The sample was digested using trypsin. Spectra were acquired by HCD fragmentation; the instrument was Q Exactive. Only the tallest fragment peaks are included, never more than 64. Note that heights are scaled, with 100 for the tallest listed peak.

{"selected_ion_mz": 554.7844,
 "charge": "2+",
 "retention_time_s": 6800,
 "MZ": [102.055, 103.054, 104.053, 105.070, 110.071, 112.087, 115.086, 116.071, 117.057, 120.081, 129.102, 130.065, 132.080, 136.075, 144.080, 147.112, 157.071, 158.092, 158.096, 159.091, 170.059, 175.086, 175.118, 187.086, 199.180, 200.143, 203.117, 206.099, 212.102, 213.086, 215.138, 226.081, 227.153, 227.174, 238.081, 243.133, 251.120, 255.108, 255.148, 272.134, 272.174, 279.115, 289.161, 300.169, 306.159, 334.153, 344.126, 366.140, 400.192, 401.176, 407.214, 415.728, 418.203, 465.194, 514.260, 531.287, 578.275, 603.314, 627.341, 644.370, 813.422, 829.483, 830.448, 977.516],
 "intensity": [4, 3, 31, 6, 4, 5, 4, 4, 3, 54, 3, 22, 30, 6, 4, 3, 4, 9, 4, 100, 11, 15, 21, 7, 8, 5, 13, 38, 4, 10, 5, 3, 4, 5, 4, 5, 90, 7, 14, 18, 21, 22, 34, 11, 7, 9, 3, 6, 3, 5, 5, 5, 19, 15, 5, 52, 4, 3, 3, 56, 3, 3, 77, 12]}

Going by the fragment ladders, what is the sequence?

Precursor neutral mass is 1107.554 Da (m/z 554.7844, charge state 2+).

y ladder (C-terminus first), start = water + proton (19.018):
y1 175.118: +156.100 = R
y2 289.161: +114.043 = N
y3 418.203: +129.042 = E
y4 531.287: +113.084 = L/I
y5 644.370: +113.083 = L/I
y6 830.448: +186.078 = W
y7 977.516: +147.068 = F
Going from the last y ion to the whole peptide (MH+): 131.05 = M

From the N-terminus, the b series, with one proton (1.007) as its origin:
b2 279.115: +278.108 = a gap consistent with D + Y, or F + M
b3 465.194: +186.079 = W
b4 578.275: +113.081 = L/I

MFWLLENR matches; calculated mass 1107.554 Da. Telling L from I takes more than these masses.

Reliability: 0.99
Peak labels:
ion	m/z
imm(E)	102.055
imm(M)	104.053
imm(R-NH3)	112.087
imm(F)	120.081
y1-NH3	158.092
imm(W)	159.091
y1	175.118
internal-LL-CO	199.180
internal-LE-CO	215.138
internal-LL	227.174
internal-LE	243.133
a2	251.120
y2-NH3	272.134
internal-WL-CO	272.174
b2	279.115
y2	289.161
internal-WL	300.169
internal-FW-CO	306.159
internal-FW	334.153
y3-H2O	400.192
y3-NH3	401.176
y6-NH3(2+)	407.214
y6(2+)	415.728
y3	418.203
b3	465.194
y4-NH3	514.260
y4	531.287
b4	578.275
y5-NH3	627.341
y5	644.370
y6-NH3	813.422
y6	830.448
y7	977.516